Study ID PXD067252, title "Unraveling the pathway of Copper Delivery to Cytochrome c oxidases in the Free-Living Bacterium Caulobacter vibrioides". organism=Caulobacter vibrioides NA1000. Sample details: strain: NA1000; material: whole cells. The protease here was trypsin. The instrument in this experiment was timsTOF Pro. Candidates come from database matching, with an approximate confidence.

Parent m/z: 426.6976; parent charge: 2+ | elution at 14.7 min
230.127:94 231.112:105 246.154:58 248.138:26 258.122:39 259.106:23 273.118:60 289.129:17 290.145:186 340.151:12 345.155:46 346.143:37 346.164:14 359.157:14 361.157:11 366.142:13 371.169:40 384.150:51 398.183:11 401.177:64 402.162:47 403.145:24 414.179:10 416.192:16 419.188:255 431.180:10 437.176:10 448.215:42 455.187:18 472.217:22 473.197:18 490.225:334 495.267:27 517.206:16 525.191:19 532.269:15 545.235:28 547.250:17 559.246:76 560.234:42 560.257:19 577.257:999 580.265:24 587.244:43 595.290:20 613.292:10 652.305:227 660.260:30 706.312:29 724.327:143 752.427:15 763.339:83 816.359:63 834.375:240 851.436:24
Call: QFSAEDR (0.99)
Chemical formula: C35H53N11O14; Share of listed intensity explained: 65%; Protein: TonB-dependent outer membrane channel HutA (hutA, A0A0H3CA06); Measured neutral mass: 851.381 Da; Residues the ladder does not order: D6-R7
Annotated peaks: {"248.138": "a2", "258.122": "b2-H2O", "259.106": "b2-NH3", "273.118": "y2-NH3", "289.129": "y5++", "290.145": "y2", "345.155": "b3-H2O", "346.143": "b3-NH3", "401.177": "y3-H2O", "402.162": "y3-NH3", "403.145": "internal SAED", "416.192": "b4-H2O", "419.188": "y3", "472.217": "y4-H2O", "473.197": "y4-NH3", "490.225": "y4", "545.235": "b5-H2O", "559.246": "y5-H2O", "560.234": "y5-NH3", "577.257": "y5", "660.260": "b6-H2O", "706.312": "y6-H2O", "724.327": "y6"}